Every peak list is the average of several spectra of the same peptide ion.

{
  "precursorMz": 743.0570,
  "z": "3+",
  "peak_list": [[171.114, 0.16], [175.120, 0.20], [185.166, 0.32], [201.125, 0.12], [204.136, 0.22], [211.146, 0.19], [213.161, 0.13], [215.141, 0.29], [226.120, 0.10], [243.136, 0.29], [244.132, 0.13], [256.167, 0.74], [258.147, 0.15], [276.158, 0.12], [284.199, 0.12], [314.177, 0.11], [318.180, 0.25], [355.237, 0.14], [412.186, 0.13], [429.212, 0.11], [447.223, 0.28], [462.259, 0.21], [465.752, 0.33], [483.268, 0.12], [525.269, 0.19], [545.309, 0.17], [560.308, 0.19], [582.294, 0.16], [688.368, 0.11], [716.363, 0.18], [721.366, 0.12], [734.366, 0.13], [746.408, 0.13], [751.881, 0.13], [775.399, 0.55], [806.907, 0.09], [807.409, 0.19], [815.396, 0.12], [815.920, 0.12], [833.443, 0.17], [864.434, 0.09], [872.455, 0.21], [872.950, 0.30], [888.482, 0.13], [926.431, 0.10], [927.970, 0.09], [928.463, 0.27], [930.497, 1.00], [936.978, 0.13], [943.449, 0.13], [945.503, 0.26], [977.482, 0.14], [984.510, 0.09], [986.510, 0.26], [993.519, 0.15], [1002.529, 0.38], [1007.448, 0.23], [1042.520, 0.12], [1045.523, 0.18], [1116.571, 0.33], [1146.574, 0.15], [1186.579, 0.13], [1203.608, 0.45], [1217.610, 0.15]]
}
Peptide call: AAIVQNAVDKATDPSGNISVEK (confident, 99%)
Chemical formula: C94H159N27O35; Calculated monoisotopic mass: 2226.1492 Da; Order not fixed by the main ion series: A1-I3, A7-K10, G16-I18, S19-V20, E21-K22
Peak labels: 171.114: int AV | 185.166: int IV-CO | 201.125: int IS | 213.161: int IV | 244.132: int DK | 256.167: b3 | 258.147: y2-H2O | 276.158: y2 | 284.199: int AIV | 355.237: b4 | 462.259: y4 | 465.752: y9++ | 746.408: y7 | 807.409: y16-NH3++ | 815.920: y16++ | 833.443: y8 | 872.950: y17++ | 927.970: y18-H2O++ | 928.463: y18-NH3++ | 930.497: y9 | 936.978: y18++ | 986.510: y19++ | 1045.523: y10 | 1146.574: y11 | 1217.610: y12

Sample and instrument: Material from Escherichia coli was analysed. Fragmented using HCD.